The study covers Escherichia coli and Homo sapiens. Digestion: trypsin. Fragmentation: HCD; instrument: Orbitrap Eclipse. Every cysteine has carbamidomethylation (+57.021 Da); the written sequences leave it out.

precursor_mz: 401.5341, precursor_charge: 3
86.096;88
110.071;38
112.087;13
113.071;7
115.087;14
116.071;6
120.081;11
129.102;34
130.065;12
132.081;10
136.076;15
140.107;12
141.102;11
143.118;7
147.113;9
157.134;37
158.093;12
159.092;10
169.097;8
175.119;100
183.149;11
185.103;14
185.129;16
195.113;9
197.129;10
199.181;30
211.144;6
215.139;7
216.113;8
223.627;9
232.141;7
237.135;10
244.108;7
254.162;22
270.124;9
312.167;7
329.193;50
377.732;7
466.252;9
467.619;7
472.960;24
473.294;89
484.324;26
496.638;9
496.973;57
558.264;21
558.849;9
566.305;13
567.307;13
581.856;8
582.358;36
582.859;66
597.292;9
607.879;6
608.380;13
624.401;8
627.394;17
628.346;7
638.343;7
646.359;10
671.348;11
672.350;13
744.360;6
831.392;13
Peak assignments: 175.119 = y1, 232.141 = y2, 329.193 = y3, 466.252 = y4, 597.292 = y5, 744.360 = y6, 831.392 = y7, 158.093 = y1-NH3, 312.167 = y3-NH3, 169.097 = b2-NH3, 110.071 = immonium H, 112.087 = immonium R-NH3, 120.081 = immonium F, 159.092 = immonium W
Call: KGWSFMHPGR, probability 99%
Formula: C55H79N17O12S
Mass error: -0.8 ppm
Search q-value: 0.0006
Taxon: Homo sapiens
Neutral mass: 1201.580 Da